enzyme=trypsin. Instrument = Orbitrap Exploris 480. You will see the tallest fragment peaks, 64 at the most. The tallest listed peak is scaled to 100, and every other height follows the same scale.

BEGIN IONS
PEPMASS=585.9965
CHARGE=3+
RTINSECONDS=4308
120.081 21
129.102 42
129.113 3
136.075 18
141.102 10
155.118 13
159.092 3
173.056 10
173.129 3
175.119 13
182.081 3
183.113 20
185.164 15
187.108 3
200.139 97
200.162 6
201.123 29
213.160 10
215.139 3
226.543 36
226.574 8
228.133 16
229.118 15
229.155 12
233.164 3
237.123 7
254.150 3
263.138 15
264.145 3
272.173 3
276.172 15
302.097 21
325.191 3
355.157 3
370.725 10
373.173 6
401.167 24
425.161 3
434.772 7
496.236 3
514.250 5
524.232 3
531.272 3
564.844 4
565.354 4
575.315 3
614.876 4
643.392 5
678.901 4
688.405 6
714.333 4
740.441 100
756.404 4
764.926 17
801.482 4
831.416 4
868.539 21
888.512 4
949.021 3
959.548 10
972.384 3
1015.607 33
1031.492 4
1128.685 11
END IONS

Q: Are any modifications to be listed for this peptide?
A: No reportable modification.

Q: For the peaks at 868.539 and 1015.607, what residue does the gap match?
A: The separation is 147.068, consistent with phenylalanine (F) at residue mass 147.068.

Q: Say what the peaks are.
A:
y1: 175.119
y6: 643.392
y7: 740.441
y7^2+: 370.725
y8: 868.539
y8^2+: 434.772
y9: 1015.607
y10: 1128.685
y10^2+: 564.844
y12^2+: 678.901
y14^2+: 764.926
b2: 228.133
y14-17^2+: 756.404
a2: 200.139
internal-GD: 173.056
internal-VI-28: 185.164
internal-EV-28: 201.123
internal-VI: 213.160
internal-EV: 229.118
internal-FK: 276.172
internal-GDE: 302.097
internal-GDEV: 401.167
imm. F: 120.081
imm. R: 129.113

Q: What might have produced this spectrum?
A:
- NIGDEVIFKPGGIIQR: 99%

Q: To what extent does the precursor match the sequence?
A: The error is -0.1 ppm relative to the theoretical m/z of 585.9966.

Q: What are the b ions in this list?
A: b2.

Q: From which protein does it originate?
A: D-lysine 5,6-aminomutase subunit alpha (CBS1_00010, A0ABX5QUD7), residues 440 to 455.

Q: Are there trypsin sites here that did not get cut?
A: None.